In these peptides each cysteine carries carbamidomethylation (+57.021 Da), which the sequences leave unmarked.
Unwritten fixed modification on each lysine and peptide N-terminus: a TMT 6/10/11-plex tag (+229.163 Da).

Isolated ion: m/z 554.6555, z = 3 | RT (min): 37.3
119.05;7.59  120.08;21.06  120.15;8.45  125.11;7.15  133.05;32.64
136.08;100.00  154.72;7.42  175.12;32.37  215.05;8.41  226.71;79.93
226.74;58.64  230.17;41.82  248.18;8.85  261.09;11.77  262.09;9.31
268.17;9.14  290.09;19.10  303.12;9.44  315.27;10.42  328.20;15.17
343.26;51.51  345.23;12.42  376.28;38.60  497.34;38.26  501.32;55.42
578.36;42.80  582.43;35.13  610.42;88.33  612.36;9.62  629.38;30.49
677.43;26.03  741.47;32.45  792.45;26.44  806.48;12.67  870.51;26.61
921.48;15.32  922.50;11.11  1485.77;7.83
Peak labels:
- Imm-Y, 136.08
- y1, 175.12
- intact tag, 230.17
- internal ME, 261.09
- internal PGL, 268.17
- a1, 315.27
- y3-NH3, 328.20
- b1, 343.26
- y3, 345.23
- b3, 497.34
- y5, 501.32
- a4, 582.43
- b4, 610.42
- y6-NH3, 612.36
- y6, 629.38
- b5, 741.47
- y7, 792.45
- b6, 870.51
- y8, 921.48
- y8+i, 922.50
Ranked matches:
  LPGLMEYQGVGLR (confident, 99%)
PTMs: only the fixed ones | Calculated monoisotopic mass: 1660.9174 Da | Bond coverage: 9 of 12 | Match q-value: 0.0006

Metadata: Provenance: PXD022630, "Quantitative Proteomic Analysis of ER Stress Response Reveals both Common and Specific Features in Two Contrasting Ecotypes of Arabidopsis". The analysed material came from Arabidopsis thaliana. Sample details: material: whole seedlings. Proteins were proteolysed with trypsin. Mass spectrometer Q Exactive, fragmentation HCD.